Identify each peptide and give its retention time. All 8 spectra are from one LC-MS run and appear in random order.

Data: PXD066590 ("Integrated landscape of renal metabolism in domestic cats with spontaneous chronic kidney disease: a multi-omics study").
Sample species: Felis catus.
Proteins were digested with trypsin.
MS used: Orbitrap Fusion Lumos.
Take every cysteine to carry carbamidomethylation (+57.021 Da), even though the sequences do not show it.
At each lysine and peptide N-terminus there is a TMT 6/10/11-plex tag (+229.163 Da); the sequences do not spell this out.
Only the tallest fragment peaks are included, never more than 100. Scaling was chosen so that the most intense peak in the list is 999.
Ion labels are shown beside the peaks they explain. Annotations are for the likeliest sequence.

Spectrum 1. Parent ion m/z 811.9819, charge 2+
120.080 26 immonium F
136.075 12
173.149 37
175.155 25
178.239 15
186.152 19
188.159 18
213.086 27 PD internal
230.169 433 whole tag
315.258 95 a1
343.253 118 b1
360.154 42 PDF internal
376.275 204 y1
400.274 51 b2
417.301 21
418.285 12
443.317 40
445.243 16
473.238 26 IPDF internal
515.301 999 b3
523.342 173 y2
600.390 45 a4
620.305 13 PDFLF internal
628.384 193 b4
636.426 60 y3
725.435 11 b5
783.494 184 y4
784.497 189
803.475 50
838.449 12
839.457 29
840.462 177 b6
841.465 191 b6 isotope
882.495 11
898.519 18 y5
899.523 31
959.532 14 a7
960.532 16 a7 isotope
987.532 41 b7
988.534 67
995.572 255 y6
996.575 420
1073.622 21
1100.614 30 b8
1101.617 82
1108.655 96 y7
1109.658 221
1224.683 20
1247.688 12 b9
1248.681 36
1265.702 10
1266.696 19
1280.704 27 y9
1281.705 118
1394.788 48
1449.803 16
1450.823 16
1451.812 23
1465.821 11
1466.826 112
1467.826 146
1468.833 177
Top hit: LGDIPDFLFK 0.99
RT (min): 155.9

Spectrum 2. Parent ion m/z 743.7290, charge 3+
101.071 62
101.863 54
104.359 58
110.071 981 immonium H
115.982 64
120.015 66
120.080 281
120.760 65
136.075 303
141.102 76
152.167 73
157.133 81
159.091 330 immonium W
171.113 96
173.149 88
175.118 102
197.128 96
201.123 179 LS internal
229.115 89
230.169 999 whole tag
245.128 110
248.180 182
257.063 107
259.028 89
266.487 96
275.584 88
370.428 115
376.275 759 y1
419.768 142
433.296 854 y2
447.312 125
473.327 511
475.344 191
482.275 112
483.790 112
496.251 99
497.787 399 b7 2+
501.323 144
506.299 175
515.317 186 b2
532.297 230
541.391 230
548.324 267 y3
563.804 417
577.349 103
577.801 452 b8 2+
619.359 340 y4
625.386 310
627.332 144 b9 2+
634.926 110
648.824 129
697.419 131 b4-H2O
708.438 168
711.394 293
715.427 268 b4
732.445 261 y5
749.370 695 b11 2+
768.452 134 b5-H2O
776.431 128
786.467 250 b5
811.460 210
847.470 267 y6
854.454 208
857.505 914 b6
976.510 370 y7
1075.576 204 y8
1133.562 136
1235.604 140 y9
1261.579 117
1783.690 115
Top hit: WVLSAAHCVEDLADGK 0.99
RT (min): 141.2

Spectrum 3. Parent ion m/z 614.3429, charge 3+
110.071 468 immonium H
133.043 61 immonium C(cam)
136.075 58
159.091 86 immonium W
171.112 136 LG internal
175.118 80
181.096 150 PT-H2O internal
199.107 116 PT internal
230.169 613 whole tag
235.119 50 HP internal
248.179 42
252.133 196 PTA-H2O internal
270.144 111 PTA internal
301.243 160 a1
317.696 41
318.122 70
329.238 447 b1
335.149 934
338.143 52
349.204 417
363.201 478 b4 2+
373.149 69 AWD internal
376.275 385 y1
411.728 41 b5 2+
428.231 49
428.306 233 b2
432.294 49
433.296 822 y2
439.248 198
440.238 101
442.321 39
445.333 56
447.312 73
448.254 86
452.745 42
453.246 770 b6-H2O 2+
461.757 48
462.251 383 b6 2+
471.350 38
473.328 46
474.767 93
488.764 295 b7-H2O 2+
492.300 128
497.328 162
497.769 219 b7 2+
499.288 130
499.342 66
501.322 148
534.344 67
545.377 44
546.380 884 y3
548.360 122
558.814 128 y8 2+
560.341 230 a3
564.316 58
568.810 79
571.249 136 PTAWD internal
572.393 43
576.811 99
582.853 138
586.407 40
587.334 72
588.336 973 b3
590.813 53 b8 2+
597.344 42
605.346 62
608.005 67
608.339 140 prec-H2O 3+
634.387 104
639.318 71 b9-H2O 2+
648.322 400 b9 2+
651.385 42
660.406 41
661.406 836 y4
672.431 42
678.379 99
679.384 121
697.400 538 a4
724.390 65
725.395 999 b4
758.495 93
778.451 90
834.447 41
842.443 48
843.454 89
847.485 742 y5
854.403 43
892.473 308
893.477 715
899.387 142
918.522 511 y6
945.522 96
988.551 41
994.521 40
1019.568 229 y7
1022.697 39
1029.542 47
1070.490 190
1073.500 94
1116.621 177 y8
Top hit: VVCHPTAWDLGK 0.99
RT (min): 76.8

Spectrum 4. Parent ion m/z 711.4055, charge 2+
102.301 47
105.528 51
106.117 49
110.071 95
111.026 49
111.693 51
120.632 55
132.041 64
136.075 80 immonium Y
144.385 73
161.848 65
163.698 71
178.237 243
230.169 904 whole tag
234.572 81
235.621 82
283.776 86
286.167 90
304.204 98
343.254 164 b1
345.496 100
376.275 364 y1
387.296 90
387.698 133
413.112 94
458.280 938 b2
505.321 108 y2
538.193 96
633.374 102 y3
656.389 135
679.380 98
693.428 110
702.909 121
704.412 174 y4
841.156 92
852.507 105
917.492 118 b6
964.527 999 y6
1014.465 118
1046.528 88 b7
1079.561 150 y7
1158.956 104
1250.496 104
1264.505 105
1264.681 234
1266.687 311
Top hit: LDPYAQEK 0.99
RT (min): 54.7

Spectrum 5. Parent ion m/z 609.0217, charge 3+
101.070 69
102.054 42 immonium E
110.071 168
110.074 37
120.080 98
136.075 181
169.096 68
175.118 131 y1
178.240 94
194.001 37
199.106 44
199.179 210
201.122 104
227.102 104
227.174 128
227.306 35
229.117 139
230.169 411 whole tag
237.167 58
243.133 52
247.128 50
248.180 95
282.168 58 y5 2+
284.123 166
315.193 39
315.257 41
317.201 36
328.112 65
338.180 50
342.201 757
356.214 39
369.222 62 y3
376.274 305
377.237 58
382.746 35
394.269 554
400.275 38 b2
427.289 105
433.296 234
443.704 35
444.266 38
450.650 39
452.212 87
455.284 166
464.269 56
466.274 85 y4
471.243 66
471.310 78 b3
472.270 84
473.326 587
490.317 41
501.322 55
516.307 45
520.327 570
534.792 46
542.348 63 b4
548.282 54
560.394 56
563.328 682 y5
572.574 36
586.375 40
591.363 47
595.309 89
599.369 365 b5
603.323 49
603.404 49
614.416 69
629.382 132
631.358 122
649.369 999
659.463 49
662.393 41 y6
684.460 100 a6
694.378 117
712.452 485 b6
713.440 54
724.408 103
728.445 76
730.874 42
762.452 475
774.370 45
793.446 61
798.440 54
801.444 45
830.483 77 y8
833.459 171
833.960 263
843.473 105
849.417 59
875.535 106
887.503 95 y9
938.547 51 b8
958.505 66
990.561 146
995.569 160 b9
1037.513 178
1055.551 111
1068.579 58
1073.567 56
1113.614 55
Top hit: AVAAGLPEGPAVPPPPR 0.99
RT (min): 95.9

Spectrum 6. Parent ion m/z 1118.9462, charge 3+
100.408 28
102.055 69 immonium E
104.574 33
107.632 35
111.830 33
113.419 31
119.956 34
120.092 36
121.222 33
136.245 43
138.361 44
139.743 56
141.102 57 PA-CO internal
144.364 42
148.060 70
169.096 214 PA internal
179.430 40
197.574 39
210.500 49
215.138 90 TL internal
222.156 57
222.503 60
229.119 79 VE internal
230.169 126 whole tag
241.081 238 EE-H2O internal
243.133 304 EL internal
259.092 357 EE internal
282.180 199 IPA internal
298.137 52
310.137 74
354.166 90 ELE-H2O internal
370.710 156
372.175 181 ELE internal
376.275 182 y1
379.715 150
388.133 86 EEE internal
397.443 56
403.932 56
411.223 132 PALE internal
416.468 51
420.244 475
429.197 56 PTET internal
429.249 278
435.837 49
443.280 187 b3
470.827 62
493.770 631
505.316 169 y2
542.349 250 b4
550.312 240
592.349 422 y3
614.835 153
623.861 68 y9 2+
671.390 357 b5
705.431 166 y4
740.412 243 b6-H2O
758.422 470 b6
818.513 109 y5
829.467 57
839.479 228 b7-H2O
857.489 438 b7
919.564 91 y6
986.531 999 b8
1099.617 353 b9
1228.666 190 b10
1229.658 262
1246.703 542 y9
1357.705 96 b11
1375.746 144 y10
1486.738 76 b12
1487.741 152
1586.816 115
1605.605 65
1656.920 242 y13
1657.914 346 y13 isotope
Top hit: AAAVESVELEEEVIPALEPTETLLSEK 0.99
RT (min): 159.3

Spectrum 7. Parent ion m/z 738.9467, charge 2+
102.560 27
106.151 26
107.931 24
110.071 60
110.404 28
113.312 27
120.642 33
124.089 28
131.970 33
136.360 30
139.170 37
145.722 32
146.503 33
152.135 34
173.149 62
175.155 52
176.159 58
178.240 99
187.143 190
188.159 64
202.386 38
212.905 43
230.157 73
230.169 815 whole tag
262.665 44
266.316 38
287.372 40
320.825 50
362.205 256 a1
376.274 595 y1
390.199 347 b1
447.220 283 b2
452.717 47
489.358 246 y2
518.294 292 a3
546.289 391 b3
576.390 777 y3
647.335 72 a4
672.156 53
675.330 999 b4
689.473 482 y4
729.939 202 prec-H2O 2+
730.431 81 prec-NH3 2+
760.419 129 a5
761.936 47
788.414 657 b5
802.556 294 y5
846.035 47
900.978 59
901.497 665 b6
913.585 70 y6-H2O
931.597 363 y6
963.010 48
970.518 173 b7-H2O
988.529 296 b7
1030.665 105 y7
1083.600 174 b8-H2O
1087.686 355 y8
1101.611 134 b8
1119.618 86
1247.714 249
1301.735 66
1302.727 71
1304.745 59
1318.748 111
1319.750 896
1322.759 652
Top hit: CGVEIISLK 0.99
RT (min): 113.5

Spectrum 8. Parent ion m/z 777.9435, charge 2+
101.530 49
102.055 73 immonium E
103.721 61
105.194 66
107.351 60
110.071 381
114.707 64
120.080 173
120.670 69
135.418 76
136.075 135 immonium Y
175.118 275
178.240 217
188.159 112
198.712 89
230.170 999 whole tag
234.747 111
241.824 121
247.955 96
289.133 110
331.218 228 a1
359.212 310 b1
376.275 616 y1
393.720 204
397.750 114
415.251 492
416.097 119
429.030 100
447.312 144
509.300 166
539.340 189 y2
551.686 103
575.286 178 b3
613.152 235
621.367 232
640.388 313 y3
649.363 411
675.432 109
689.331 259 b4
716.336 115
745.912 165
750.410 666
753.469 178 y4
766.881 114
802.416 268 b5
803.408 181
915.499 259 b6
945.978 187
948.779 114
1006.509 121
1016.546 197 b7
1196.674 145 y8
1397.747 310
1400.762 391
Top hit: ESENLLTYK 0.99
RT (min): 82.7